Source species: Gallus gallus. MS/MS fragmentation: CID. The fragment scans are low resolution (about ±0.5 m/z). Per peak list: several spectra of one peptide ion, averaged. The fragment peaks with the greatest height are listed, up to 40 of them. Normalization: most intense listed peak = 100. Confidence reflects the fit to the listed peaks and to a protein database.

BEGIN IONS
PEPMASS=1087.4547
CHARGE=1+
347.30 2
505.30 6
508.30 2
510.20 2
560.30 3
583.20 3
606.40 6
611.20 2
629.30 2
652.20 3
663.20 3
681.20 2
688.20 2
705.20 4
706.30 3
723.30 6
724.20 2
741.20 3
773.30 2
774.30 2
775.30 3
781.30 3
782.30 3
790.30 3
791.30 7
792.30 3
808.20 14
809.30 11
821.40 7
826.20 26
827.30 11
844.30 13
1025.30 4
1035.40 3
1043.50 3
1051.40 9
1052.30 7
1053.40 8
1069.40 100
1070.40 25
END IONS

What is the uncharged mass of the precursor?
The expression (m/z − 1.00728) × 1 evaluates to 1086.447 Da.

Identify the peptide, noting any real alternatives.
1. YCSQTSACPK (0.99)

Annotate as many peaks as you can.
505.30 y5, 723.30 b7-H2O, 724.20 b7-H2O iso1, 821.40 y8, 826.20 b8-H2O, 827.30 b8-H2O iso1, 844.30 b8, 1069.40 parent-H2O

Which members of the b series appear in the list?
b8.

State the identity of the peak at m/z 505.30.
That peak, m/z 505.30, is y5: the last 5 residues (SACPK), charge 1+.

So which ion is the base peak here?
What appears at m/z 1069.40 is parent-H2O, namely the whole peptide after loss of water.